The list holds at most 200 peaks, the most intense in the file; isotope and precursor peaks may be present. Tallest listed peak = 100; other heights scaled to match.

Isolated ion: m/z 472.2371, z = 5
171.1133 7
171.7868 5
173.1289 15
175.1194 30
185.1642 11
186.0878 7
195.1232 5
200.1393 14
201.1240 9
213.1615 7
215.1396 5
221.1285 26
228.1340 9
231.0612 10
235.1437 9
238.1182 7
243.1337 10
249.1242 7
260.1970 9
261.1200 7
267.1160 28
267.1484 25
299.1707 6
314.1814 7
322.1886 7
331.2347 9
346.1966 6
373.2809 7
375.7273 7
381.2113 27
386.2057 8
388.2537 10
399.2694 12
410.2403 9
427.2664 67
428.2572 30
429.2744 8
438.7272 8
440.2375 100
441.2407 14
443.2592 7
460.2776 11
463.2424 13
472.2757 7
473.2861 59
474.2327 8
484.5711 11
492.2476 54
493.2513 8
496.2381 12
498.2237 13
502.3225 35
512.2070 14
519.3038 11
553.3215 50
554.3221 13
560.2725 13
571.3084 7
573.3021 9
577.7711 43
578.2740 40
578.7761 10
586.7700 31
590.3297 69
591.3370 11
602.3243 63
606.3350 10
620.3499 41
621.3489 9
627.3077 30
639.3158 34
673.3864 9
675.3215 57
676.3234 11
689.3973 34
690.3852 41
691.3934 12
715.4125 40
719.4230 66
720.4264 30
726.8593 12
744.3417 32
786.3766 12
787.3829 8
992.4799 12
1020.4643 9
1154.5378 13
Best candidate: KANIYVC(cam)GPTVYDDAHLGHAR [99%]
Mods: carbamidomethylation on C7
Elemental formula: C103H157N31O31S
Precursor mass error: +4.6 ppm
Intensity explained: 47%
Bond coverage: 15 of 20
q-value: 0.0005
Protein: Cysteine--tRNA ligase (cysS, P41259)
Location: 21-41
Protein's organism: Helicobacter pylori
Measured neutral mass: 2356.149 Da
Residues whose order the peaks leave open: K1-A2, C7-G8, P9-T10, G18-A20
Ion assignments: y1 at 175.1194, y4 at 440.2375, y5 at 553.3215, y6 at 690.3852, y7²⁺ at 381.2113, y8²⁺ at 438.7272, y9²⁺ at 496.2381, y10 at 1154.5378, y10²⁺ at 577.7711, y11²⁺ at 627.3077, y13³⁺ at 484.5711, b2 at 200.1393, b3 at 314.1814, b4 at 427.2664, b5 at 590.3297, b6 at 689.3973, b4-NH3 at 410.2403, b5-NH3 at 573.3021, b12-NH3²⁺ at 675.3215, a4 at 399.2694, internal LG at 171.1133, internal TV-CO at 173.1289, internal AN at 186.0878, internal TV at 201.1240, internal NI at 228.1340, internal DD at 231.0612, internal ANI at 299.1707, internal AHL at 322.1886, y4 13C at 441.2407, y5 13C at 554.3221, y10²⁺ 13C at 578.2740, y10²⁺ 13C2 at 578.7761, b5 13C at 591.3370, y6 13C at 691.3934

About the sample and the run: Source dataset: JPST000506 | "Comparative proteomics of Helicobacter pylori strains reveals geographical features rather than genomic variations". Sample details: organism: Helicobacter pylori. The proteins underwent trypsin digestion.